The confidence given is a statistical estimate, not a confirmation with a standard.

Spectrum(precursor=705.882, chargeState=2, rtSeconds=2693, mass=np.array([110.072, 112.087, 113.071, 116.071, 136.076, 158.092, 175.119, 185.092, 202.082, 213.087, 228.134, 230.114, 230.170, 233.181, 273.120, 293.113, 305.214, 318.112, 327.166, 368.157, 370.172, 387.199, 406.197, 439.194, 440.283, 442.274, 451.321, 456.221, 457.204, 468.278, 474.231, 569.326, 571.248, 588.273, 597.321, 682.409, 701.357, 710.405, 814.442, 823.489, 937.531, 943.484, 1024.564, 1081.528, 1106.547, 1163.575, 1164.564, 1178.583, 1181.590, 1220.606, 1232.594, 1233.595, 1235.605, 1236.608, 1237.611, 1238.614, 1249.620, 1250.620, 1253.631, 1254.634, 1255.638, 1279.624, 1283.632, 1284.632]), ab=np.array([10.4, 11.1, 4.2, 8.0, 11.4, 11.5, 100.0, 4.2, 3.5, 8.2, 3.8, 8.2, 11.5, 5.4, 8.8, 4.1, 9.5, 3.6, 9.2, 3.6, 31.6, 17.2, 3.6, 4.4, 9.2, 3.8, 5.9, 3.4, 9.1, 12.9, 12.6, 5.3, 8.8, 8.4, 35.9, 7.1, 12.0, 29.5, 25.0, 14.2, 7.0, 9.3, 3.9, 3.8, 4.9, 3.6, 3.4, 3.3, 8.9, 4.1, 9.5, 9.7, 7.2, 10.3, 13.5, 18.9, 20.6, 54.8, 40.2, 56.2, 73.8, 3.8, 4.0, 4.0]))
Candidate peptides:
* [+304.2071]-YEILNSPDR (secure, 99%)
Modifications: a TMTpro tag on the N-terminus
Molecular formula: C56[13C]7H100N14[15N]2O20
Matched intensity: 49%
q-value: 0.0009
Organism: Homo sapiens
Residues the ladder does not order: P7-D8
Ion assignments:
- imm(R-17), 112.087
- imm(Y), 136.076
- y1-17, 158.092
- y1, 175.119
- internal SP, 185.092
- internal NS, 202.082
- internal PD, 213.087
- internal LN, 228.134
- y2-17, 273.120
- tag ion, 305.214
- y3-17, 370.172
- y3, 387.199
- a1, 440.283
- y4-18, 456.221
- y4-17, 457.204
- b1, 468.278
- y4, 474.231
- a2, 569.326
- y5-17, 571.248
- y5, 588.273
- b2, 597.321
- a3, 682.409
- y6, 701.357
- b3, 710.405
- y7, 814.442
- b4, 823.489
- b5, 937.531
- y8, 943.484
- b6, 1024.564

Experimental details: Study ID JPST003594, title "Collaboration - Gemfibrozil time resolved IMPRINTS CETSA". The sample comes from Homo sapiens. Sample conditions: strain: PC3; fraction: 7. Protease used: trypsin. Peptides were fragmented with HCD and the spectra were recorded on Q Exactive.